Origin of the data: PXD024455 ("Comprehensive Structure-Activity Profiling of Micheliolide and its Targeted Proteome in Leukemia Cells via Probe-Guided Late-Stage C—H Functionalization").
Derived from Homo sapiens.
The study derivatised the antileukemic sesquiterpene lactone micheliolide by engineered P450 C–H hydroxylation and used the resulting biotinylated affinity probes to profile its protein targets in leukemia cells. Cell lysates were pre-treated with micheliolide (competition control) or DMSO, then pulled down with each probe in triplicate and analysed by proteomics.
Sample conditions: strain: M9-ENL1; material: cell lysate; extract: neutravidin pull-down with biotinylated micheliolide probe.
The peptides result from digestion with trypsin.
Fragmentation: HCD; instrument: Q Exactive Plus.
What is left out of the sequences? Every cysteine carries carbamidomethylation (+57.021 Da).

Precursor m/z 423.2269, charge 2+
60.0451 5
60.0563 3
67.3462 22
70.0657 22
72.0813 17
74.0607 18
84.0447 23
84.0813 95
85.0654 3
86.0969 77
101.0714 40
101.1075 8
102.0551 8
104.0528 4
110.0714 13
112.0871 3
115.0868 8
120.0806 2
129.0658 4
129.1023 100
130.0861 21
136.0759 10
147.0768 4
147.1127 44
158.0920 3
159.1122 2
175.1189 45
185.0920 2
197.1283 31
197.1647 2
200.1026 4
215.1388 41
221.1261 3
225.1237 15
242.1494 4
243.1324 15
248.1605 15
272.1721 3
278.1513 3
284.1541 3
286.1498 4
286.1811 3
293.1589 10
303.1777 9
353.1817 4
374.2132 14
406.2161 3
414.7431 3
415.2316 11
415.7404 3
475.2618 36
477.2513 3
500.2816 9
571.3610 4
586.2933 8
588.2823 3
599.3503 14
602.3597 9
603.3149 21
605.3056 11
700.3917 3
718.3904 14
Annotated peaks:
y1 +R 175.12
y2 +Q 303.18
y3 +A 374.21
y4 +T 475.26
y5 +Q 603.31
b2 +EL 243.13
y1-17 158.09
y2-17 286.15
y5-17 586.29
y5-18(2+) 293.16
b2-18 225.12
b3-18 353.18
a1 102.06
a2 215.14
imm T 74.06
imm E-18 84.04
imm L/I 86.10
imm Q 101.07
imm R-17 112.09
First choice: ELQTAQR
Confidence in the match: confident
Not ruled out: -
Modifications: none
Bonds covered: 5 of 6
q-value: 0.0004
Protein match: Integrator complex subunit 1 (INTS1, Q8N201)
Observed mass: 844.439 Da